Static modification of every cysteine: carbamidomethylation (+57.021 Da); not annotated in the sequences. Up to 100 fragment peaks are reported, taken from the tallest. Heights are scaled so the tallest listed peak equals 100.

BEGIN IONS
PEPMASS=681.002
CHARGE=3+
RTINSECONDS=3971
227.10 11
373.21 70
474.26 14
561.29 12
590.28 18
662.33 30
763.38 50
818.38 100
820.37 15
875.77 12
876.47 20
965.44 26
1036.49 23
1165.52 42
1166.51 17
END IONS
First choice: RNMTSLDFAEITTSTPEK
Certainty: 0.99
Close rivals: none found
Elemental formula: C86H141N23O32S | Intensity explained: 90% | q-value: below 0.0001
Peak assignments: y3 373.21, y4 474.26, y5 561.29, y6 662.33, y7 763.38, y8 876.47, b5 590.28, b7 818.38, b8 965.44, b9 1036.49, b10 1165.52, PE internal 227.10

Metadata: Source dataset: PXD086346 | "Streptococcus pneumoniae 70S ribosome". Biological source: Streptococcus pneumoniae TIGR4. Sample conditions: strain: TIGR4; material: purified 70S ribosome; genotype: wild type; extract: in-gel trypsin digest, three gel slices. For digestion, trypsin was used. Instrument = Q Exactive HF.